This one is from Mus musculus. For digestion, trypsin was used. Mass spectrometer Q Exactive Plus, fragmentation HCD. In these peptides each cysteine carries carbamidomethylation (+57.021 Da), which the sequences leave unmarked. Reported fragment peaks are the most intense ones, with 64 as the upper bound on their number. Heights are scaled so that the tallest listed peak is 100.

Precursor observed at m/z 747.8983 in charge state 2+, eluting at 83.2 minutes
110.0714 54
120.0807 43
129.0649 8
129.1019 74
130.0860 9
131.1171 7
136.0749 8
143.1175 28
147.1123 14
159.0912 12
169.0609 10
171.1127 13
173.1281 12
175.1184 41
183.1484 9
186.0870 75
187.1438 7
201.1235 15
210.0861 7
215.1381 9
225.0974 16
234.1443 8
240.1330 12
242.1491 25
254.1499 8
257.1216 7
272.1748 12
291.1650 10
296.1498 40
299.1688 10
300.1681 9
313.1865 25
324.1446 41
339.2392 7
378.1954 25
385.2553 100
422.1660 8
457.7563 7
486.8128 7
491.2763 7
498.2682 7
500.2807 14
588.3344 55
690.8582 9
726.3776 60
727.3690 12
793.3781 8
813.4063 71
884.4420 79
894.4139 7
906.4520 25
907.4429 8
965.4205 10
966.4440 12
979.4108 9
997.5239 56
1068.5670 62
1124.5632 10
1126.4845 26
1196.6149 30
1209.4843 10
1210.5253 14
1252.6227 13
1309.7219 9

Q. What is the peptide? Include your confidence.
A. GQIQALASPEDPIR (99%)

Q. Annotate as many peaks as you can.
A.
169.0609: b2-17
175.1184: y1
186.0870: b2
242.1491: QI internal
299.1688: b3
313.1865: IQA internal
385.2553: y3
498.2682: b5
500.2807: y4
726.3776: y6
813.4063: y7
884.4420: y8
997.5239: y9
1068.5670: y10
1196.6149: y11
1309.7219: y12